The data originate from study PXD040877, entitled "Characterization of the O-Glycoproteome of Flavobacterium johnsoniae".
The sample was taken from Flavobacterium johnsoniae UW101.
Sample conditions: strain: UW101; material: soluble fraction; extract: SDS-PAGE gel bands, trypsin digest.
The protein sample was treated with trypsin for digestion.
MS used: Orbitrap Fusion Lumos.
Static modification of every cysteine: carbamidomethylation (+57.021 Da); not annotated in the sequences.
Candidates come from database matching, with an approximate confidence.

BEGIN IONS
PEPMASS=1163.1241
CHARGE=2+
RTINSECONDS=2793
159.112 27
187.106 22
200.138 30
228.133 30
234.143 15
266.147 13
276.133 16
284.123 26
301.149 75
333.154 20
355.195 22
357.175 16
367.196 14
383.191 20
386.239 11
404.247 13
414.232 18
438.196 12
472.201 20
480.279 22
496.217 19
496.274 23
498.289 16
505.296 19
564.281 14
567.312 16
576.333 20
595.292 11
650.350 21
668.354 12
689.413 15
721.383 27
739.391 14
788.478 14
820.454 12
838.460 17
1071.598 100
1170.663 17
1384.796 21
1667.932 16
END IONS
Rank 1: SVNLEDPSVTLVPADVLATAVSK 99%
PTMs: none
Chemical formula: C102H173N25O36
Calculated monoisotopic mass: 2324.2475 Da
Error: -6.0 ppm
Intensity explained: 69%
Bonds covered: 13 of 22
Protein: Beta sliding clamp (Fjoh_2720, A5FGC6)
Protein positions: 118-140
Organism: Flavobacterium johnsoniae
Observed mass: 2324.234 Da
Interpreted peaks: y2 234.14; y4 404.25; y5 505.30; y6 576.33; y7 689.41; y8 788.48; y11 1071.60; y12 1170.66; y14 1384.80; y17 1667.93; b2 187.11; b3 301.15; b4 414.23; y4-H2O 386.24; b3-NH3 284.12; a2 159.11; NL-CO internal 200.14; NL internal 228.13; NLE internal 357.18; VPAD internal 383.19; NLED internal 472.20; PADVL internal 496.27; PSVTL internal 498.29; PADVLA internal 567.31